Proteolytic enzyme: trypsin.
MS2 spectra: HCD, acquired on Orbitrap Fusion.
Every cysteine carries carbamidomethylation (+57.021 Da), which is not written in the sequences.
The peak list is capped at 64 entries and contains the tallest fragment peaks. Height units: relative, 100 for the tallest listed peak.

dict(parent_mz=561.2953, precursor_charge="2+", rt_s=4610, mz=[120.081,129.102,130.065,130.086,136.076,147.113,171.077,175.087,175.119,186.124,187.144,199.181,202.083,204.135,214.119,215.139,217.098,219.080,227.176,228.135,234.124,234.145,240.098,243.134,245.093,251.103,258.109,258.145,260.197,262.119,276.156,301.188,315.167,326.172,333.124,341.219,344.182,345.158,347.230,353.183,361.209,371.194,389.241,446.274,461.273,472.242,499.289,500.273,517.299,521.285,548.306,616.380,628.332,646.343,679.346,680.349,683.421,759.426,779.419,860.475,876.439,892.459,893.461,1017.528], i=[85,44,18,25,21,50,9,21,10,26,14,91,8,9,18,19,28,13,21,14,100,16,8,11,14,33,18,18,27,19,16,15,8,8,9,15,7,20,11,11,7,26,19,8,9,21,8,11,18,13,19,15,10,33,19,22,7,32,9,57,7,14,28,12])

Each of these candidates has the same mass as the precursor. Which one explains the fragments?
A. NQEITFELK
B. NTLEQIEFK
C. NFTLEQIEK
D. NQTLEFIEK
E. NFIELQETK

Candidate C. Counting the matched b and y ions gives 3 for A, 1 for B, 8 for C, 3 for D and 3 for E.

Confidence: 99%
Annotated peaks: 120.081 imm. F, 129.102 y1-H2O, 130.086 y1-NH3, 147.113 y1, 234.124 a2, 245.093 b2-NH3, 258.145 y2-H2O, 262.119 b2, 276.156 y2, 326.172 int(TLE-H2O), 344.182 int(TLE), 345.158 b3-H2O, 353.183 int(LEQ-H2O), 371.194 int(LEQ), 389.241 y3, 472.242 int(TLEQ), 499.289 y4-H2O, 500.273 y4-NH3, 517.299 y4, 628.332 y5-H2O, 646.343 y5, 759.426 y6, 860.475 y7